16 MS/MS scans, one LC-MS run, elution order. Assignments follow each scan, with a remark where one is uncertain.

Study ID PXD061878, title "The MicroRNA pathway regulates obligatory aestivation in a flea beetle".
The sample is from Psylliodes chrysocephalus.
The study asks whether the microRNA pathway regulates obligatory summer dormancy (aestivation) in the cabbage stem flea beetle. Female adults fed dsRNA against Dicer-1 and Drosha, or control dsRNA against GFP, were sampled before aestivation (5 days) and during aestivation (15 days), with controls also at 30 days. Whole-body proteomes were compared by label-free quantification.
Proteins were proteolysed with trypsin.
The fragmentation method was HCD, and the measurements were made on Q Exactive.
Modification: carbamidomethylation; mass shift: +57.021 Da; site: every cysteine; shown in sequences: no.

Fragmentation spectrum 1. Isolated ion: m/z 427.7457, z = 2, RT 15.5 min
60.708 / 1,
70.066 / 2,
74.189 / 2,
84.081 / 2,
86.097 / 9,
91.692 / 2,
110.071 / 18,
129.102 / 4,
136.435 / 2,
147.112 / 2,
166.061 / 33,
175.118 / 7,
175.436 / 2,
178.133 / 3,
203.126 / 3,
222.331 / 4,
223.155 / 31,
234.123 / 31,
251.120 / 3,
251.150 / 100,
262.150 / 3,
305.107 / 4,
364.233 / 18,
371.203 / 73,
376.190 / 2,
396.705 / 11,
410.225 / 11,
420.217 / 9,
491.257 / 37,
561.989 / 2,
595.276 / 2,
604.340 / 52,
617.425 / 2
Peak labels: 251.150: b2, 371.203: y7^2, 604.340: y6, 491.257: y5, 223.155: a2, 364.233: b3, 110.071: immonium H, 86.097: immonium L/I, 420.217: y4, 175.118: y1, 262.150: y2
Best candidate: LHLAGTSR
Chance of being right: 95%
Share of listed intensity explained: 73%; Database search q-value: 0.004

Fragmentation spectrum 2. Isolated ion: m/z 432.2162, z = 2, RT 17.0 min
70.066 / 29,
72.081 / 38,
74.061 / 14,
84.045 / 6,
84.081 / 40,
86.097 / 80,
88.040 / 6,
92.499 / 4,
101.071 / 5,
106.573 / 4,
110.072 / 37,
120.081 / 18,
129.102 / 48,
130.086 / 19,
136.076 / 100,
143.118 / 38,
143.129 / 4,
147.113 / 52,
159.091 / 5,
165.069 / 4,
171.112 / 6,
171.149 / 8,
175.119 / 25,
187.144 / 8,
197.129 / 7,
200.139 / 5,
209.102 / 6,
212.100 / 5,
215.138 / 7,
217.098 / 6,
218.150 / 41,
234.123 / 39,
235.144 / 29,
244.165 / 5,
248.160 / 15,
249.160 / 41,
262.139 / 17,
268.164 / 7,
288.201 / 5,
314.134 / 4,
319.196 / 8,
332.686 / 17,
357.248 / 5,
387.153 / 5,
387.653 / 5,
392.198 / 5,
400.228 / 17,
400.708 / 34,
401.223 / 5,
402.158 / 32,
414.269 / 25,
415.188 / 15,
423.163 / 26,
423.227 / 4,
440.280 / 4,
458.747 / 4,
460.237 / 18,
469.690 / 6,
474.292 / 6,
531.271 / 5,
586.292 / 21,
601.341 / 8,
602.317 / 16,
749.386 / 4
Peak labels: 147.113: y1, 129.102: y1-H2O, 84.081: immonium K-NH3, 234.123: a2, 70.066: immonium P, 130.086: y1-NH3, 460.237: y4, 120.081: immonium F, 602.317: y6, 248.160: y2, 74.061: immonium T, 88.040: immonium D, 531.271: y5, 749.386: y7
Best candidate: NFAAPDTK
Chance of being right: 95%
Share of listed intensity explained: 29%; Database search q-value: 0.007

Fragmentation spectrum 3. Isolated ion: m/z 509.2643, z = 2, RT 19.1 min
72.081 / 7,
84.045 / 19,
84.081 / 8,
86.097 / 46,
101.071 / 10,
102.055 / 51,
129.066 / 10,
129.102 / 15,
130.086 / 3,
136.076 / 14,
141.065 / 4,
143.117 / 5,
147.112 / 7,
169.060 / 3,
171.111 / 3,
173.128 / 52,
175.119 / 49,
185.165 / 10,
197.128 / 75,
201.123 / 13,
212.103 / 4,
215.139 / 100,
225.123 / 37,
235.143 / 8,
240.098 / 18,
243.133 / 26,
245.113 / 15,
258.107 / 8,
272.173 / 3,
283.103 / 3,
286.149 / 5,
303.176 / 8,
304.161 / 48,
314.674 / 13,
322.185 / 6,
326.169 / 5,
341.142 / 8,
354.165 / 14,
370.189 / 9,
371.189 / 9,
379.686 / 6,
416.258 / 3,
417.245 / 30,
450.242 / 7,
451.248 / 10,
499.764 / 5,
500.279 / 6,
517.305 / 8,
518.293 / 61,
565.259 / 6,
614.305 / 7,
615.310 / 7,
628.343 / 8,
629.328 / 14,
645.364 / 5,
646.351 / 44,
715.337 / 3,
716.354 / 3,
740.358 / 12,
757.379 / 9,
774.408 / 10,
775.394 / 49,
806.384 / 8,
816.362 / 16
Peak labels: 215.139: a2, 518.293: y4, 102.055: a1, 775.394: y6, 86.097: immonium L/I, 646.351: y5, 225.123: b2-H2O, 243.133: b2, 84.045: immonium E-H2O, 240.098: int. EQ-H2O, 129.102: y1-H2O, 354.165: b3-H2O, 629.328: y5-NH3, 101.071: immonium Q, 757.379: y6-H2O, 628.343: y5-H2O, 84.081: immonium K-NH3, 258.107: int. EQ, 147.112: y1, 379.686: y6-NH3^2, 500.279: y4-H2O, 130.086: y1-NH3
Best candidate: EIEQKNEK
Chance of being right: 90%
Share of listed intensity explained: 51%; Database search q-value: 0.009

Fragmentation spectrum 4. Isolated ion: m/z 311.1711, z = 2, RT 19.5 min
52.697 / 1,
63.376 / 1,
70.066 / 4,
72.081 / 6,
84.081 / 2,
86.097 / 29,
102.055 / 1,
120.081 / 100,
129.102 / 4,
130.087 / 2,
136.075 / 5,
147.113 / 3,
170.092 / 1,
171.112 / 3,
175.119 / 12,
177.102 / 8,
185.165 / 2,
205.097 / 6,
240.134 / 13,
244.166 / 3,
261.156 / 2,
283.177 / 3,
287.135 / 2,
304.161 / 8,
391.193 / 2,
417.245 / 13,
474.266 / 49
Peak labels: 120.081: immonium F, 474.266: y6, 417.245: y5, 177.102: a2, 205.097: b2, 72.081: immonium V, 129.102: y1-H2O, 147.113: y1, 84.081: immonium K-NH3, 261.156: y3, 130.087: y1-NH3
Best candidate: FGGVGGK
Chance of being right: 65%
Alternatives: another sequence or form [35%]

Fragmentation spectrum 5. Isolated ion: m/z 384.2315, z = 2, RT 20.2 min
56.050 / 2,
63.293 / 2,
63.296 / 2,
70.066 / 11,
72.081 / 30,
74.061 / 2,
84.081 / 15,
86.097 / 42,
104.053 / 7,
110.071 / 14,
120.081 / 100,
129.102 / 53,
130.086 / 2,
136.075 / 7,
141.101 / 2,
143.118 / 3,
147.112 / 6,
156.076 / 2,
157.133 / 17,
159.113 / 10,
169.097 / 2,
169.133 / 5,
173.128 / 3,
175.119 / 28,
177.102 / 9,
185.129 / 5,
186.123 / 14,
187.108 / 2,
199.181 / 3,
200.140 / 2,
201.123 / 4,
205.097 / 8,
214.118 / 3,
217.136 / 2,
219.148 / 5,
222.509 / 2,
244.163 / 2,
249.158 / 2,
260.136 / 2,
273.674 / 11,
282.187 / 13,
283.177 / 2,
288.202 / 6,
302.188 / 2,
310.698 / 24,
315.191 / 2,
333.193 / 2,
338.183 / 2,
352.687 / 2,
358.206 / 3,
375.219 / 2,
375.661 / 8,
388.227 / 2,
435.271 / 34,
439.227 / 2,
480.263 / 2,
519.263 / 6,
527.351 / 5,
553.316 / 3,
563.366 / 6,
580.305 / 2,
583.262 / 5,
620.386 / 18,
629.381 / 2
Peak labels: no ion series assigned
Best candidate: unassigned

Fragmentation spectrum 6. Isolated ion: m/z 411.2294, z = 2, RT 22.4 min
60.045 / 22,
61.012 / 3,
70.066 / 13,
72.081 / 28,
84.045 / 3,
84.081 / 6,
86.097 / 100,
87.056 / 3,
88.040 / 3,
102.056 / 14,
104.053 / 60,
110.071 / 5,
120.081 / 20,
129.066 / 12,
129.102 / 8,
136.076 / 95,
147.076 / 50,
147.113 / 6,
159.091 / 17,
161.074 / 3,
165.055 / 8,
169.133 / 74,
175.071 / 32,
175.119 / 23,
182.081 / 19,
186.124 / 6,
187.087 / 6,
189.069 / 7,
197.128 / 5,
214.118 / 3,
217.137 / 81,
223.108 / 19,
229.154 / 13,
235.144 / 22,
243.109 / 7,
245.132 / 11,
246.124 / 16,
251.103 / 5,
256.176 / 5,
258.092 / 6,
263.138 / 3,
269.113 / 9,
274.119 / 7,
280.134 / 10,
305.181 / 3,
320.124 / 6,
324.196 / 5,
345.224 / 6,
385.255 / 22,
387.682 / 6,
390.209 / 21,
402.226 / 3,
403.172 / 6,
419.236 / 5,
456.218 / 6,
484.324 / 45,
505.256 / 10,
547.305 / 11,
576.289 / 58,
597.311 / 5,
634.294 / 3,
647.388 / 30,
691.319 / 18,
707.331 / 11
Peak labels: no ion series assigned
Best candidate: not identified

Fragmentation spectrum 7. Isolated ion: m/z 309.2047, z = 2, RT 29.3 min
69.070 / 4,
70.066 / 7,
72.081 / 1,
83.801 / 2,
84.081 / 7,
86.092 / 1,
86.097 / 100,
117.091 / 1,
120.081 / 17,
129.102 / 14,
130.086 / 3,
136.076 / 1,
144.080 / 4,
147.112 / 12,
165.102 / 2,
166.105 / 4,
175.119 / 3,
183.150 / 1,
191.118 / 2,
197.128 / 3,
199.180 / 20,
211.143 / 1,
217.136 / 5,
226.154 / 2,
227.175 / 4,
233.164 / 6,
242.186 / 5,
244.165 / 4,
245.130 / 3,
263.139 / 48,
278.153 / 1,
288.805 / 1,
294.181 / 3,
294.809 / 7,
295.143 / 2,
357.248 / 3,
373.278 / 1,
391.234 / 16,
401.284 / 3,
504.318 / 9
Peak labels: no ion series assigned
Best candidate: none found

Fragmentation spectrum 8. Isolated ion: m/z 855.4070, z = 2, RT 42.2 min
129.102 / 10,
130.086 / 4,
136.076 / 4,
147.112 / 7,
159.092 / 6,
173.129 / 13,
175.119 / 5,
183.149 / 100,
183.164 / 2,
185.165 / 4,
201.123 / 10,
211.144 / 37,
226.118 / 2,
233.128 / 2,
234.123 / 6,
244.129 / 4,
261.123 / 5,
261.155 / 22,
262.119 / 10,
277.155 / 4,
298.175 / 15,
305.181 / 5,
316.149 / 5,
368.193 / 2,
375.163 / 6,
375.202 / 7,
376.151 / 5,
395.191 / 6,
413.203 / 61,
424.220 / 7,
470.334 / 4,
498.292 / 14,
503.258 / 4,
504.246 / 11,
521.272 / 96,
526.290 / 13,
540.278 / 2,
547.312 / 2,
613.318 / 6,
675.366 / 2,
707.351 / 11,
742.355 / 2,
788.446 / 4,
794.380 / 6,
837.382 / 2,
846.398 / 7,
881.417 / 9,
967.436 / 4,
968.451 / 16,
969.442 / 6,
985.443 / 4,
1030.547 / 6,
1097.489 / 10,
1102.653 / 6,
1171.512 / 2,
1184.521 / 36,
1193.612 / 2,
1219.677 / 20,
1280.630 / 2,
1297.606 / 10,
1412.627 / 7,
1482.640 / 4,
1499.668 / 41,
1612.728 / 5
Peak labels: no ion series assigned
Best candidate: none found

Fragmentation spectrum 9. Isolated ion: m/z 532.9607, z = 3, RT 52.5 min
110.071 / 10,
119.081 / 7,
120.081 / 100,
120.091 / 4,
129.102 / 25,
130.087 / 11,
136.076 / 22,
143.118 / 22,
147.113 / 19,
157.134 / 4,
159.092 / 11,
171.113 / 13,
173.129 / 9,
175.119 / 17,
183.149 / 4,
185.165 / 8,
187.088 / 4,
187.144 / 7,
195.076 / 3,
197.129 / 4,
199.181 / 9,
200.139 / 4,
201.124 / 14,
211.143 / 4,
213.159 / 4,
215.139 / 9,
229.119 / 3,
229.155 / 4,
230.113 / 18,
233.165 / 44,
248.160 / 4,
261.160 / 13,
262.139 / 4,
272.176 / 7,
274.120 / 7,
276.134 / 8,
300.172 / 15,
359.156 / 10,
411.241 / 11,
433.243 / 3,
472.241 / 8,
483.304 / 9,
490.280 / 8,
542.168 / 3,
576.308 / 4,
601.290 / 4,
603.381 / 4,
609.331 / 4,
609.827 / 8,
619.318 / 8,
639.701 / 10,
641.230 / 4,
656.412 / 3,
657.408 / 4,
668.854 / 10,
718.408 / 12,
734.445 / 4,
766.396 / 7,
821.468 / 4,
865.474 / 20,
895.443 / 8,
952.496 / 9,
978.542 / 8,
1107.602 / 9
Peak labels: 120.081: immonium F, 233.165: a2, 129.102: y1-H2O, 865.474: y7, 147.113: y1, 230.113: int. TQ, 261.160: b2, 718.408: y6, 130.087: y1-NH3, 359.156: int. TQE, 668.854: y11^2, 215.139: int. LT, 1107.602: y9, 609.827: y10-NH3^2, 472.241: int. LTQE, 187.144: int. LT-CO, 609.331: y10-H2O^2, 197.129: int. LT-H2O, 248.160: y2, 603.381: y5, 433.243: y7^2
Best candidate: FLTQEIFDNLKTK
Chance of being right: 95%
Share of listed intensity explained: 51%; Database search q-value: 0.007

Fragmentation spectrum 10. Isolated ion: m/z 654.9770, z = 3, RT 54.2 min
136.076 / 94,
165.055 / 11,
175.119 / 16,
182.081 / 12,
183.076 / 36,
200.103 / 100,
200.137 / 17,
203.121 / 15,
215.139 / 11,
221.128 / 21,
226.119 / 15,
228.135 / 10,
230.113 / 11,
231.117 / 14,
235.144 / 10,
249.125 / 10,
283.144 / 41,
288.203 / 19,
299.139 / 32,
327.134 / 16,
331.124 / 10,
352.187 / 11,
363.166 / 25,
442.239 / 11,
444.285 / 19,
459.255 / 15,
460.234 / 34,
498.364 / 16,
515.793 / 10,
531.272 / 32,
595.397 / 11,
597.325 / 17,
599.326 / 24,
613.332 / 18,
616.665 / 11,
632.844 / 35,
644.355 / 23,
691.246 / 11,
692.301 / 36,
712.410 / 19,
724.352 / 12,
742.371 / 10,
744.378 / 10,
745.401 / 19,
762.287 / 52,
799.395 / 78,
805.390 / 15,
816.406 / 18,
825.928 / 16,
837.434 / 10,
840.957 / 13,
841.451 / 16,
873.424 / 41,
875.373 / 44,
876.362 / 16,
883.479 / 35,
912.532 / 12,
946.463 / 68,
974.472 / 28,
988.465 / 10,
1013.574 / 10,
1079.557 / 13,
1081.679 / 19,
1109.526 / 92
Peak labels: no ion series assigned
Best candidate: unidentified

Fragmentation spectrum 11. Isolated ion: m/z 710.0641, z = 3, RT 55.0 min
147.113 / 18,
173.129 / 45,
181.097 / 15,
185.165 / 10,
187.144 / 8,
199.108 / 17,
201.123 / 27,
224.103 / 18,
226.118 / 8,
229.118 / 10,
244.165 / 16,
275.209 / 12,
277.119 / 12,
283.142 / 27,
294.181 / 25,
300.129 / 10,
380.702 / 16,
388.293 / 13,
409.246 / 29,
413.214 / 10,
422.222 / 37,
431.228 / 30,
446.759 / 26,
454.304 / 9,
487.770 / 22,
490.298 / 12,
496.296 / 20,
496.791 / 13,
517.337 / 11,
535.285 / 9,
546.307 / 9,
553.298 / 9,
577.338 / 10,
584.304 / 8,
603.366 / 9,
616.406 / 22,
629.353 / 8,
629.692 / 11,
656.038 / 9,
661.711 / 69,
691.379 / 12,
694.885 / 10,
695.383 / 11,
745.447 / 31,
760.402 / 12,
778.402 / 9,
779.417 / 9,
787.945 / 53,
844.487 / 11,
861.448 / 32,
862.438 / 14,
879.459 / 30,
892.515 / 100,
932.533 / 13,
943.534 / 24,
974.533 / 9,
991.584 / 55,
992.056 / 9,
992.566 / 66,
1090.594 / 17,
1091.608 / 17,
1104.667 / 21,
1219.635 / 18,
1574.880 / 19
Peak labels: no ion series assigned
Best candidate: none found

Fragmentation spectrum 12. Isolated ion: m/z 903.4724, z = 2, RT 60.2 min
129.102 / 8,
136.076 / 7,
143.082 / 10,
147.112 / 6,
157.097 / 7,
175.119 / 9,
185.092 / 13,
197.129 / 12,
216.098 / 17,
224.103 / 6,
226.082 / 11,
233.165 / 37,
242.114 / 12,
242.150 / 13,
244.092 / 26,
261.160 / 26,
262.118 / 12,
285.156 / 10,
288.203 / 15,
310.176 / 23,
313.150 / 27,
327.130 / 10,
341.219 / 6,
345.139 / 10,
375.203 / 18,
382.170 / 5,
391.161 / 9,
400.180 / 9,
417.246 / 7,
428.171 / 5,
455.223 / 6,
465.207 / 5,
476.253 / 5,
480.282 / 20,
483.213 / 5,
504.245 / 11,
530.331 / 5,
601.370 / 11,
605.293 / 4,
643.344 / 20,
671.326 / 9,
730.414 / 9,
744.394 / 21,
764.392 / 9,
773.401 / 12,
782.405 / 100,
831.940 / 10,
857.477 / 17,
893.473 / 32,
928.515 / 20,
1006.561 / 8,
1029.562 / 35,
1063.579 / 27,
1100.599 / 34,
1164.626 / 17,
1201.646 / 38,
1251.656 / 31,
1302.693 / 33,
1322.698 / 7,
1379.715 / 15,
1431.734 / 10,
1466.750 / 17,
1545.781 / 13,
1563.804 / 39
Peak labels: no ion series assigned
Best candidate: none found

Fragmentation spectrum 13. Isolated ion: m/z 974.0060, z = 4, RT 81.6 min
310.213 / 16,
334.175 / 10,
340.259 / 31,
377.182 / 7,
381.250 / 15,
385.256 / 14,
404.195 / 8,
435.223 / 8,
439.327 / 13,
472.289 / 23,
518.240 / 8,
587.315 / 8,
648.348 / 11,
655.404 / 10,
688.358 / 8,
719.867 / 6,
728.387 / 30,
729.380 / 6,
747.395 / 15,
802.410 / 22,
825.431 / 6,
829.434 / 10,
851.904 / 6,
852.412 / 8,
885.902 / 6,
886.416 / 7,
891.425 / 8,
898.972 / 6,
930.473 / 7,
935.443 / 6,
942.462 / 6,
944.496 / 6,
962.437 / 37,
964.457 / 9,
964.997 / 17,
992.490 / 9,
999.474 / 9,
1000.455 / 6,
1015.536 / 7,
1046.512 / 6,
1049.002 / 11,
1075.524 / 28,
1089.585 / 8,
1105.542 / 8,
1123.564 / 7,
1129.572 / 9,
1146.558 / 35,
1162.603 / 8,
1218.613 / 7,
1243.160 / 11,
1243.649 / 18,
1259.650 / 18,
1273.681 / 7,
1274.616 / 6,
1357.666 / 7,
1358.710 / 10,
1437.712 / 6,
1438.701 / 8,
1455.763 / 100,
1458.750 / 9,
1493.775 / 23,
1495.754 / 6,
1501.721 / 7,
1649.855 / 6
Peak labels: no ion series assigned
Best candidate: not identified
Part of the spectrum fits: AVYTPTTELFFGVPDFSVTAKPFAWK (3+, m/z 973.84): 334.175: b3, 435.223: b4, 648.348: y5, 1123.564: b10, 1493.775: y13

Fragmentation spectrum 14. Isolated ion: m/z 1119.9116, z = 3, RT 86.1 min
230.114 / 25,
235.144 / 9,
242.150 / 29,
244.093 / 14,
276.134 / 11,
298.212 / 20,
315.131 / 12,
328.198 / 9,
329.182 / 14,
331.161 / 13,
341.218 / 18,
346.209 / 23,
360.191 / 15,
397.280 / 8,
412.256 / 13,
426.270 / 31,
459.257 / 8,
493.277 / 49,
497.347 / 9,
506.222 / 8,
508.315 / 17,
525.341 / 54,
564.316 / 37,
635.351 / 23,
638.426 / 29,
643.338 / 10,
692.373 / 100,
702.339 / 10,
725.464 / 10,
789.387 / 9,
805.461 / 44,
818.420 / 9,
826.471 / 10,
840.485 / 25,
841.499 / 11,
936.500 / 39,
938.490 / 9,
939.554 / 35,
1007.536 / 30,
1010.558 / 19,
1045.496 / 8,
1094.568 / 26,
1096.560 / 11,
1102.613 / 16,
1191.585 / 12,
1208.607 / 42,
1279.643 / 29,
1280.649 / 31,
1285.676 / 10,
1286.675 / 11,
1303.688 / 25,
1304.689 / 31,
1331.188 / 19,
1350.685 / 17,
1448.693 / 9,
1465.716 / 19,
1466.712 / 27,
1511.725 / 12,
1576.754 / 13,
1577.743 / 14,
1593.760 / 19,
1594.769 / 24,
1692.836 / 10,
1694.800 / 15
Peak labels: no ion series assigned
Best candidate: not identified

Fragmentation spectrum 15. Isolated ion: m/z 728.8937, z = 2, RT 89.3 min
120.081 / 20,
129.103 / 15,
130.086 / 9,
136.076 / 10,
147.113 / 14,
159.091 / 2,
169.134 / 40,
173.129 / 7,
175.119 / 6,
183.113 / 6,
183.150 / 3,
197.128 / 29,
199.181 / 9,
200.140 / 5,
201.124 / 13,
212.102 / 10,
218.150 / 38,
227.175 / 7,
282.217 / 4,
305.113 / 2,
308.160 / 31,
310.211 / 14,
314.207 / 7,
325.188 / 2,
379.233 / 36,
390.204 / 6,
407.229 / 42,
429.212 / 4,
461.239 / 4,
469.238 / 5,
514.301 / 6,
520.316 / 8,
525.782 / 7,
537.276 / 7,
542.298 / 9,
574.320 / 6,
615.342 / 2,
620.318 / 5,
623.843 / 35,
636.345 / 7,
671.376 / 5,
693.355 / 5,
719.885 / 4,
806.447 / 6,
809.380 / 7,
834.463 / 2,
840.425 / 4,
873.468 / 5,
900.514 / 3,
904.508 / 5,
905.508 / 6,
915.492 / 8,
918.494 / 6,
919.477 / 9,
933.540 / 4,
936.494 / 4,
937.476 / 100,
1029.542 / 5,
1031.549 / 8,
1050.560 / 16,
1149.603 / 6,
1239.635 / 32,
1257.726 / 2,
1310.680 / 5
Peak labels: no ion series assigned
Best candidate: no confident match

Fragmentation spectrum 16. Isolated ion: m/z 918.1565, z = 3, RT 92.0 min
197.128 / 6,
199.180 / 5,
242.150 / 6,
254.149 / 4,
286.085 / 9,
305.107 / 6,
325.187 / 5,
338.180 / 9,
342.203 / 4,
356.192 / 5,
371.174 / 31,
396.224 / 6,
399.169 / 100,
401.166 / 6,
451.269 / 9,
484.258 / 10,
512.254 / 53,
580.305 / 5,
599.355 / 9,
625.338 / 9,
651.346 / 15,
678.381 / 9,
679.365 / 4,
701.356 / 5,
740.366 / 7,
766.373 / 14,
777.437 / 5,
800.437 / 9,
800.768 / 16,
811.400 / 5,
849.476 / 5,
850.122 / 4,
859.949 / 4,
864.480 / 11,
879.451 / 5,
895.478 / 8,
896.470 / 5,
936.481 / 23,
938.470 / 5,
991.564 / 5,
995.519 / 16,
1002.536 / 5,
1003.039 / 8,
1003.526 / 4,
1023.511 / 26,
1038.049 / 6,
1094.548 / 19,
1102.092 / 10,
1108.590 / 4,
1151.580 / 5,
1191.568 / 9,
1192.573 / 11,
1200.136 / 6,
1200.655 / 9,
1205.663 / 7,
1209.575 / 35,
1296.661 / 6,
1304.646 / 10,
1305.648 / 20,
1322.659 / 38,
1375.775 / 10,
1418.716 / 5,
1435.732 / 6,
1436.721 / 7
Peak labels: 995.519: y9, 864.480: y8, 678.381: y6, 338.180: b3-H2O, 1296.661: y12, 242.150: b2, 701.356: b6, 777.437: y7, 356.192: b3, 1108.590: y10
Best candidate: IQNPTFTQINSLVSTIMSVSTTTLR
Chance of being right: 90%
Share of listed intensity explained: 10%; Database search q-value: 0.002